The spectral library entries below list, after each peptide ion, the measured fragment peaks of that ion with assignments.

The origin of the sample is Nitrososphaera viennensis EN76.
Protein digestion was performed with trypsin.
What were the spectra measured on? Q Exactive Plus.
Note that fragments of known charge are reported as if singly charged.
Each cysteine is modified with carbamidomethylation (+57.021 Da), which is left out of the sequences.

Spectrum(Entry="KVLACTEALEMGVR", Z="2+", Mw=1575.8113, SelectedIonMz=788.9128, mz=[124.168, 125.379, 129.102, 131.117, 133.043, 155.118, 157.134, 158.093, 175.119, 183.149, 185.129, 189.524, 197.164, 200.176, 210.160, 211.144, 213.160, 228.171, 232.075, 244.110, 279.854, 284.194, 313.259, 317.705, 323.244, 331.209, 341.254, 345.159, 384.297, 400.215, 409.245, 412.291, 462.191, 462.248, 515.203, 563.997, 572.320, 591.294, 704.378, 775.414, 904.457, 1005.503, 1148.516, 1165.535, 1236.573, 1238.554, 1349.655, 1448.731, 1576.821], I=[1, 1, 100, 1, 3, 8, 2, 1, 12, 12, 1, 1, 16, 4, 7, 4, 2, 15, 1, 1, 1, 1, 7, 1, 10, 6, 12, 5, 3, 1, 1, 8, 1, 13, 1, 1, 4, 9, 5, 20, 16, 37, 2, 57, 68, 2, 85, 12, 94], ann=["", "", "", "", "immonium C(cam)", "", "internal LA-CO", "y1-NH3+", "y1+", "", "internal LA", "", "", "a2+", "b2-H2O+", "b2-NH3+", "internal VL", "b2+", "internal AC", "", "", "", "a3+", "", "b3-H2O+", "y3+", "b3+", "internal LAC", "a4+", "", "", "b4+", "", "y4+", "", "", "b5+", "y5+", "y6+", "y7+", "y8+", "y9+", "y10-NH3+", "y10+", "y11+", "", "y12+", "y13+", "precursor+"])
Confidence in the match: confident